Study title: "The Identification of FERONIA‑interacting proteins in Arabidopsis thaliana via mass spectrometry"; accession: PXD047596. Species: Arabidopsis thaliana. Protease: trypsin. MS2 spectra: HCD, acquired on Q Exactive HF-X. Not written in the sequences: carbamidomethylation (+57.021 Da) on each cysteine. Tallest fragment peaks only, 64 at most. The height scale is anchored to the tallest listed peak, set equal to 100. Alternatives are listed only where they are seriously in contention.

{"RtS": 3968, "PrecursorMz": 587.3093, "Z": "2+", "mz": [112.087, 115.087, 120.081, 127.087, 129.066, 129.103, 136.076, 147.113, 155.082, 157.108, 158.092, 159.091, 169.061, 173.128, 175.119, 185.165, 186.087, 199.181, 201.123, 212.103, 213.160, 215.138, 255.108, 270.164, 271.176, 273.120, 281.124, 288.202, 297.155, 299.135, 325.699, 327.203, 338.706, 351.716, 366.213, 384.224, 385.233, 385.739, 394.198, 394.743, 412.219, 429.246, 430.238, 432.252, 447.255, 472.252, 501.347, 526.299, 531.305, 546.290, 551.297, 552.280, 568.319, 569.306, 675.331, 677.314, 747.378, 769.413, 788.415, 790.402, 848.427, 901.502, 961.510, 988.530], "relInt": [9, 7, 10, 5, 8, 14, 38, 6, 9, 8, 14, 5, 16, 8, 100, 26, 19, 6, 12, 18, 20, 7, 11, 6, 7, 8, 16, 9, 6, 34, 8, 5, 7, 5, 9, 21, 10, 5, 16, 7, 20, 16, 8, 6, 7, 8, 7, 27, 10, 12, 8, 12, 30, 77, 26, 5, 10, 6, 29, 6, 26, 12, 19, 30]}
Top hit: GQSLLEEIER
Est. probability: 0.98
Not ruled out: none close
Mods: none
Formula: C49H84N14O19
Calculated monoisotopic mass: 1172.6037 Da
Error: +0.3 ppm
Bonds covered: 6 of 9
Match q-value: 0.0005
Observed mass: 1172.604 Da
Order not shown by the fragments: G1-Q2, E7-E9
Peak identities: 112.087 R-NH3 immonium, 157.108 y1-H2O, 158.092 a2, 169.061 b2-NH3, 175.119 y1, 186.087 b2, 255.108 b3-H2O, 273.120 b3, 546.290 y4, 675.331 y5, 788.415 y6, 901.502 y7, 988.530 y8